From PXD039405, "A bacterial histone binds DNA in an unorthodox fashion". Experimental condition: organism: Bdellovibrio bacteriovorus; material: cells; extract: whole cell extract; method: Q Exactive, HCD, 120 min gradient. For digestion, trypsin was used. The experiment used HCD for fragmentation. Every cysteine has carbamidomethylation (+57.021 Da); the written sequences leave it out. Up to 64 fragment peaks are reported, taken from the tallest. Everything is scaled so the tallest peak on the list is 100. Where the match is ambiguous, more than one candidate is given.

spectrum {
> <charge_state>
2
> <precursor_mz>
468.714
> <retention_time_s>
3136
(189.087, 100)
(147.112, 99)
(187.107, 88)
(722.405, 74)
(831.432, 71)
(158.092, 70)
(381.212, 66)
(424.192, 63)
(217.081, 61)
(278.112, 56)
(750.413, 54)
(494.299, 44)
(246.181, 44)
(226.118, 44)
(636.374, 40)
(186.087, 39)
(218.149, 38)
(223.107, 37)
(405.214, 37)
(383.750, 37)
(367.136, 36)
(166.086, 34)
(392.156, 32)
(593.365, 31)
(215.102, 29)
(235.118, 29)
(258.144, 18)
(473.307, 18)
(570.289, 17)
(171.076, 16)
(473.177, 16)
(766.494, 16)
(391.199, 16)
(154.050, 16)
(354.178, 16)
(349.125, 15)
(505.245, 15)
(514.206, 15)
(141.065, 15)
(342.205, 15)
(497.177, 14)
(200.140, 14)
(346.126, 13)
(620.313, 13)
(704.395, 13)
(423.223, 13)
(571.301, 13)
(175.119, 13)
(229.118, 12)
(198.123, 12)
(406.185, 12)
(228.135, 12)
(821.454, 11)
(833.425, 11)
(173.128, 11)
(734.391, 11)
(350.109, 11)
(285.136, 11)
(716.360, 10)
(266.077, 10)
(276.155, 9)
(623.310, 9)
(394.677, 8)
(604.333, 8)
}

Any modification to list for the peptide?
No, nothing to report.

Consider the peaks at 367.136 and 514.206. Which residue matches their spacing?
The residue mass of phenylalanine (F) is 147.068, which matches the gap of 147.070.

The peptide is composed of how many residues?
Residue count: 7.

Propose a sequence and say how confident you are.
DNHFFEK (confidence 98%)

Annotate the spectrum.
147.112 y1
276.155 y2
423.223 y3
570.289 y4
354.178 y5 2+
367.136 b3
514.206 b4
258.144 y2-H2O
405.214 y3-H2O
349.125 b3-H2O
350.109 b3-NH3
497.177 b4-NH3
Looks chimeric with: NANYNIVK (2+), giving b2 186.087, y2 246.181, y4 473.307, y5 636.374, y6 750.413, y7 821.454